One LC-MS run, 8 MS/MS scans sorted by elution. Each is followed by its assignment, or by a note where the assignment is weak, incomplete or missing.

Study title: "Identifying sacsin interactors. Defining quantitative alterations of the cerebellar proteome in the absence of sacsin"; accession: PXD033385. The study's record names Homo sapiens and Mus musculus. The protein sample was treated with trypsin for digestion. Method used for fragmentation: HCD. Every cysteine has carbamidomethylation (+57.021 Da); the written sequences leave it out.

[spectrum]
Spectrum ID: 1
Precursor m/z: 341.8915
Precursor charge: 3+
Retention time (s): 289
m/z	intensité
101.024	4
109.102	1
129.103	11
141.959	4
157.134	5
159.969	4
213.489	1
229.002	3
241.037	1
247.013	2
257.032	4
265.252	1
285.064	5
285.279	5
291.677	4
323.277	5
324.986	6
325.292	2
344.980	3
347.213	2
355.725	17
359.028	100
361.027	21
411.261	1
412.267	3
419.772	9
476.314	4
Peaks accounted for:
y6++ 355.725
y7++ +K 419.772
y8++ +L 476.314
y1-H2O 129.103
y6-NH3++ 347.213
y7-NH3++ 411.261
a2 157.134
Match: ALKPRPGRK with an M+1 precursor
How sure: 85%
Alternative assignments: none

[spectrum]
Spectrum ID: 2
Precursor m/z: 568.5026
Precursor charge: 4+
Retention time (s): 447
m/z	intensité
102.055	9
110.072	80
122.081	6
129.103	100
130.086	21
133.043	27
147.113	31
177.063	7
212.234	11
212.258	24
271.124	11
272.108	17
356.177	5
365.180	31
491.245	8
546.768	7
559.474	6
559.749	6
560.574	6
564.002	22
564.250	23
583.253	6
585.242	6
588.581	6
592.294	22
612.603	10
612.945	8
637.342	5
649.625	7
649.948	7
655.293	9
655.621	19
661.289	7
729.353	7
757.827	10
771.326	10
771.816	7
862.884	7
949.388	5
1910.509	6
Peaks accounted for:
y1 +K 147.113
y4 +SQE 491.245
y5 +T 592.294
y6 +H 729.353
y6++ 365.180
y9++ +TCH 564.250
y14++ 862.884
b7 949.388
b12++ 771.326
y1-H2O 129.103
y1-NH3 130.086
y6-H2O++ 356.177
b2-H2O 271.124
b2-NH3 272.108
a1 133.043
parent-NH3++++ 564.002
imm(E) 102.055
imm(H) 110.072
Match: CKEQCSRPPTCHHTSQEK with an M+1 precursor
How sure: 90%
Alternative assignments: none

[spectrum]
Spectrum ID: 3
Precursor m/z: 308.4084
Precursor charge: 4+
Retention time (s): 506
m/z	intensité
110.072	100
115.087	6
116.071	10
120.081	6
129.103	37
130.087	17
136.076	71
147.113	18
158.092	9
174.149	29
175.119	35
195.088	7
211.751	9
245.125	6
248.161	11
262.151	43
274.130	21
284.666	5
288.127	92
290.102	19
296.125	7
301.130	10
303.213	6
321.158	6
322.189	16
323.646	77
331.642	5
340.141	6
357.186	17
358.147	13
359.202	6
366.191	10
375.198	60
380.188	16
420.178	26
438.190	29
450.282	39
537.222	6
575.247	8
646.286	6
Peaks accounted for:
y1 +R 175.119
y2 +S 262.151
y3 +P[Oxidation] 375.198
b2 +HY 301.130
b3 +H 438.190
b4 +H 575.247
b4++ 288.127
b5 +A 646.286
b5++ 323.646
b6++ +L 380.188
y1-NH3 158.092
y2-NH3 245.125
y3-H2O 357.186
b3-H2O 420.178
int(HAL) 322.189
imm(H) 110.072
imm(Y) 136.076
Match: HYHHALPP[Oxidation]SR
How sure: 70%
Alternative assignments: none

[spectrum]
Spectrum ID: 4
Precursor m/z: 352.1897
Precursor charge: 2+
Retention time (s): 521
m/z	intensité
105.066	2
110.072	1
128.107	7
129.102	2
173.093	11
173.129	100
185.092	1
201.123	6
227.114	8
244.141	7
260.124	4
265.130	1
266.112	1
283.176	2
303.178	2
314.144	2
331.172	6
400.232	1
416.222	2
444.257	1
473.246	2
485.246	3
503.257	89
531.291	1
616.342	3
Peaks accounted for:
y2 +PG 173.093
y3 +S 260.124
y4 +R 416.222
y5 +S 503.257
y6 +I 616.342
b2 +SI 201.123
b4 +SR 444.257
b5 +S 531.291
y5-H2O 485.246
a2 173.129
int(SP) 185.092
int(SR) 244.141
int(SRS) 331.172
Match: SISRSPG
How sure: 99%
Alternative assignments: none

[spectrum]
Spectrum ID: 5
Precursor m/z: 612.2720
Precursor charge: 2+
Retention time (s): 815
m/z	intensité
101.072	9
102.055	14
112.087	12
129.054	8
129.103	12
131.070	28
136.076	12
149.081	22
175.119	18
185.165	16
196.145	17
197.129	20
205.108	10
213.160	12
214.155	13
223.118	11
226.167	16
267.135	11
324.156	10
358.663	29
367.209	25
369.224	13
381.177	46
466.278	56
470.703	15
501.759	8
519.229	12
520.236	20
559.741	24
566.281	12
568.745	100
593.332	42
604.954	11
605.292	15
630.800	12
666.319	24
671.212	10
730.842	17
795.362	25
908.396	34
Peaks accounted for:
y1 +R 175.119
y3 +PP 369.224
y4 +P 466.278
imm(R-NH3) 112.087
Match: NAPPEPVPPPR + an iron(III) ion in place of three protons (+52.911 Da) (site open)
How sure: 40%
Alternative assignments: none

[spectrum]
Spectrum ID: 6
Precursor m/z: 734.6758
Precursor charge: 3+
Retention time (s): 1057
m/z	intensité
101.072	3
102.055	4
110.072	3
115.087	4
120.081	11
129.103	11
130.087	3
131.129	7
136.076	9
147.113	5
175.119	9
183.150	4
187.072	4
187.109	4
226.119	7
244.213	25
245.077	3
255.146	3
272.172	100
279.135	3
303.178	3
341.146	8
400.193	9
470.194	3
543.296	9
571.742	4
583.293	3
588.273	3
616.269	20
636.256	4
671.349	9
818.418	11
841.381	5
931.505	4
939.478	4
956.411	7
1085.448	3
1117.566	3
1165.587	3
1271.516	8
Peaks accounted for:
y1 +R 175.119
y2 +P 272.172
y6 671.349
y7 +F 818.418
y8 +L 931.505
y10 +GE 1117.566
b4 400.193
b6 +SE 616.269
b8 +PQ 841.381
b9 +D 956.411
b10 +E 1085.448
b11++ +G 571.742
b12 +E 1271.516
b12++ 636.256
y2-NH3 255.146
a2 101.072
a6 588.273
int(EG) 187.072
int(PQ) 226.119
int(DE) 245.077
int(PQD) 341.146
imm(E) 102.055
imm(F) 120.081
Match: GARN[Deamidated]SEPQDEGELFQGVDPR
How sure: 95%
Alternative assignments: none

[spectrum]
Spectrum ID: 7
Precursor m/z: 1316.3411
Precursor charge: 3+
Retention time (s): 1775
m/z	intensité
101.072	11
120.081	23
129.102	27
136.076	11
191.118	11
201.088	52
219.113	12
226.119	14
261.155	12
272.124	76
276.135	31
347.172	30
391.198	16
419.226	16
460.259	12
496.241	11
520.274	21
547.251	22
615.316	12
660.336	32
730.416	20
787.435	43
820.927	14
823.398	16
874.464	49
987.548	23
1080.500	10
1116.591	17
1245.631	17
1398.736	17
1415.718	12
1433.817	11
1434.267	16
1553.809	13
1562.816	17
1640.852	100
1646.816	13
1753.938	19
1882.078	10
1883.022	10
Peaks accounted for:
y2 +NK 261.155
y4 +SA 419.226
y5 +T 520.274
y7 +PL 730.416
y8 +G 787.435
y9 +S 874.464
y10 +I 987.548
y11 +E 1116.591
y12 +E 1245.631
y16 1640.852
y16++ 820.927
y17 +L 1753.938
y26++ 1398.736
y27++ +A 1434.267
y29++ +QE 1562.816
b2 +AE 201.088
b3 +A 272.124
b5 +FQ 547.251
b6 +L 660.336
b7 +Y 823.398
b9 +QE 1080.500
y1-H2O 129.102
y29-H2O++ 1553.809
int(AF-CO) 191.118
int(AF) 219.113
int(PQ) 226.119
int(FQ) 276.135
int(AFQ) 347.172
int(AFQL) 460.259
imm(Q) 101.072
imm(F) 120.081
imm(Y) 136.076
Match: AEAFQLYQEAAQ[Deamidated]LDMLLEKLPQVAEEISGPLTSANK
How sure: 85%
Alternative assignments: none

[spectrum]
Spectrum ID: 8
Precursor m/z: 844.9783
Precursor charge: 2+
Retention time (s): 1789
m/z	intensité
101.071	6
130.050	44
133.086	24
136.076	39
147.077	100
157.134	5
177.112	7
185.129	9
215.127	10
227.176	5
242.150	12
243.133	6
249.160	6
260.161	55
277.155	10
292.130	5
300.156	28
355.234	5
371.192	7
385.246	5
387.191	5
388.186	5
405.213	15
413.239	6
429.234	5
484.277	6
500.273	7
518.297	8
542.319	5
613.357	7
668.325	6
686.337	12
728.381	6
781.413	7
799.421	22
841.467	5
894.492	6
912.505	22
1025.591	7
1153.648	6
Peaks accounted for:
y1 +Q 147.077
y2 +L 260.161
b2 +LA 185.129
b3 +D 300.156
b4 +L 413.239
b5 +A 484.277
b7 +SD 686.337
b8 +L 799.421
b9 +L 912.505
b10 +L 1025.591
b11 +Q 1153.648
y1-NH3 130.050
y2-H2O 242.150
y2-NH3 243.133
y3-H2O 355.234
y4-H2O 518.297
b7-H2O 668.325
b8-H2O 781.413
b9-H2O 894.492
a2 157.134
a4 385.246
int(LL) 227.176
int(YL-CO) 249.160
int(YL) 277.155
int(QY) 292.130
int(ADLA) 371.192
int(DLAS) 387.191
int(LQY) 405.213
int(SDLL) 429.234
imm(Q) 101.071
imm(Y) 136.076
Match: LADLASDLLLQYLLQ
How sure: 99%
Alternative assignments: none